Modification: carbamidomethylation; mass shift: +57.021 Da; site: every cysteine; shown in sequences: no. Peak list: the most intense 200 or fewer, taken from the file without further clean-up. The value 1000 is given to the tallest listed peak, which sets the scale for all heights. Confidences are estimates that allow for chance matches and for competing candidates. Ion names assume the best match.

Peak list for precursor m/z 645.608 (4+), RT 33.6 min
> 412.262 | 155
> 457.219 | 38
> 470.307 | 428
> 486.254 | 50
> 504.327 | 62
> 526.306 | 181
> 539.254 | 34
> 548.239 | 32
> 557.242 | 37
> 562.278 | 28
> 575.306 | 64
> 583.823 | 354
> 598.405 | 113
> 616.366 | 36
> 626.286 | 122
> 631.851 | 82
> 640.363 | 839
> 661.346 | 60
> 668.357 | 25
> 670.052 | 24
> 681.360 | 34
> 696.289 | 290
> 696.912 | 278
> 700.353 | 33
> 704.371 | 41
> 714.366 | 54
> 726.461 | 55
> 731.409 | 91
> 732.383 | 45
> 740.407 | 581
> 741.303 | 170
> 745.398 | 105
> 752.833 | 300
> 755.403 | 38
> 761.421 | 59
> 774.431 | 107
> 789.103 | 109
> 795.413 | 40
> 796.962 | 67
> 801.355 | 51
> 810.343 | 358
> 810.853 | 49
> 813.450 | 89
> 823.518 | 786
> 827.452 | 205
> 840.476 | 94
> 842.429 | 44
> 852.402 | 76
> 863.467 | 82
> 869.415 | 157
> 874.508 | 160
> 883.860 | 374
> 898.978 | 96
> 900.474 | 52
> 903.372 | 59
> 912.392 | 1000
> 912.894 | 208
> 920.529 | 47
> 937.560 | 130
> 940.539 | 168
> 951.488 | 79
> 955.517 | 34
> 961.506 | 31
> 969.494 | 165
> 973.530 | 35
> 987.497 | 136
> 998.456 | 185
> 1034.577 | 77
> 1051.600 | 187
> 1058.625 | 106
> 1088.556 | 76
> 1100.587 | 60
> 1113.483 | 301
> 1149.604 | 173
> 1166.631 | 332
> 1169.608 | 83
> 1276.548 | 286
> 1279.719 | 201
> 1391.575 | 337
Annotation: 412.262 y7^2, 470.307 y4, 486.254 internal LEDK, 526.306 y9^2, 575.306 y10-NH3^2, 583.823 y10^2, 598.405 y5, 631.851 y11-NH3^2, 640.363 y11^2, 670.052 y18^3, 696.912 y12^2, 700.353 b6, 726.461 y6, 731.409 y13-H2O^2, 740.407 y13^2, 789.103 y21^3, 795.413 b7-H2O, 796.962 y14^2, 813.450 b7, 823.518 y7, 827.452 y22^3, 840.476 y15^2, 900.474 b8, 920.529 y8-NH3, 937.560 y8, 940.539 y17^2, 969.494 b9-H2O, 987.497 b9, 1034.577 y9-NH3, 1051.600 y9, 1100.587 b10, 1149.604 y10-NH3, 1166.631 y10, 1169.608 b11-H2O, 1279.719 y11
Top hit: VDLEDKISSLSILDNNPQKPVVR - almost certain, 99%
Modified residues: none | Elemental formula: C112H191N31O38 | Intensity explained: 53% | Backbone bonds with an ion: 17 of 22 | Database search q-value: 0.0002 | Residues whose order the peaks leave open: L3-D5, P20-R23
Probable second peptide in the scan: IGFDLDYDEKDSSYNR (3+, m/z 646.29): 626.286 y5, 869.415 y7, 998.456 y8, 1113.483 y9, 1276.548 y10, 1391.575 y11

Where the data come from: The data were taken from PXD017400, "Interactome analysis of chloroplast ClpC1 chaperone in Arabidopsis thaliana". The sample analysed here came from Arabidopsis thaliana. Strep-Tactin XT affinity purification, SDS-PAGE, 6 gel slices per lane, in-gel trypsin digestion, nanoLC C18 100 min gradient, Q Exactive data-dependent MS/MS. Sample details: material: rosette leaf, StrepTactin affinity eluate. Enzyme: trypsin. Instrument = Q Exactive.